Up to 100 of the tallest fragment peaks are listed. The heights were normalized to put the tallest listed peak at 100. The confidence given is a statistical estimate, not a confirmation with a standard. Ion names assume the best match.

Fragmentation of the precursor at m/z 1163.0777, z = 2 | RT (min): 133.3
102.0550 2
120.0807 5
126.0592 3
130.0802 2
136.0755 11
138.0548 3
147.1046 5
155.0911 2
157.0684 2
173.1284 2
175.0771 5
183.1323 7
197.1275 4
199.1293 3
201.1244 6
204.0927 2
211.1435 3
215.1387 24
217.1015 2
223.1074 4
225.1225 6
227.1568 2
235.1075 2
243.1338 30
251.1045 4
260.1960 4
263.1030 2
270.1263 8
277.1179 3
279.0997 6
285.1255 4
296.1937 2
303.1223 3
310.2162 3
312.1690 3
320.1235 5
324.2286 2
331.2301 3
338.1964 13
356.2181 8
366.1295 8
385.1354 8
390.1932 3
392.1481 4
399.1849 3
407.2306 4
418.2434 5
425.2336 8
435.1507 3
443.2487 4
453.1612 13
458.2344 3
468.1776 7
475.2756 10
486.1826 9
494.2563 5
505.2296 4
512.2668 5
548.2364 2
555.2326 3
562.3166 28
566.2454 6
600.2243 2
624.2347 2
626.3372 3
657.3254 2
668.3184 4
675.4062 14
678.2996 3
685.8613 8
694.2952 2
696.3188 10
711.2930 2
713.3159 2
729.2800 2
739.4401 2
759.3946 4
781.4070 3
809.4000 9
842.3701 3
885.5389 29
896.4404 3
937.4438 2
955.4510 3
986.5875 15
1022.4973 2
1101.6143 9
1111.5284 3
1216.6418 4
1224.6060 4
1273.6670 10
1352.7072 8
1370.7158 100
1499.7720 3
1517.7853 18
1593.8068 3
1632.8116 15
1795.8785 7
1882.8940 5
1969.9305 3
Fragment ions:
- y2, 260.20
- y3, 331.23
- y6, 562.32
- y7, 675.41
- y9, 885.54
- y10, 986.59
- y11, 1101.61
- y12, 1216.64
- y13, 1273.67
- y14, 1370.72
- y14++, 685.86
- y15, 1517.79
- y15++, 759.39
- y16, 1632.81
- y17, 1795.88
- y18, 1882.89
- y19, 1969.93
- b2, 243.13
- b3, 356.22
- b4, 443.25
- y14-H2O, 1352.71
- y15-H2O, 1499.77
- b2-H2O, 225.12
- b5-H2O, 512.27
- a1, 102.06
- a2, 215.14
- int. LS-CO, 173.13
- int. LS, 201.12
- int. PI, 211.14
- int. SY-CO, 223.11
- int. DF-CO, 235.11
- int. SY, 251.10
- int. DF, 263.10
- int. YD, 279.10
- int. PII, 324.23
- int. SYD, 366.13
- int. PGDD, 385.14
- int. SSYD, 453.16
- int. PGDDT, 486.18
- immonium F, 120.08
- immonium Y, 136.08
First choice: ELLSSYDFPGDDTPIISGSALK
Assignment confidence: 99%
PTMs: none
Formula: C104H161N23O37
Calculated monoisotopic mass: 2324.1424 Da
Matched intensity: 67%
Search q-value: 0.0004
Source protein: Elongation factor Tu (tuf, A8FKQ5)
Position in protein: 156-177
Precursor neutral mass: 2324.141 Da
Order not shown by the fragments: E1-L2, P14-I15, S17-S19, L21-K22

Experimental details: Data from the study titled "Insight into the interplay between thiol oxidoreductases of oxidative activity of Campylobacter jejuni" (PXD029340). The sample comes from Campylobacter jejuni subsp. jejuni 81116. Proteolytic enzyme: trypsin. MS instrument: Q Exactive.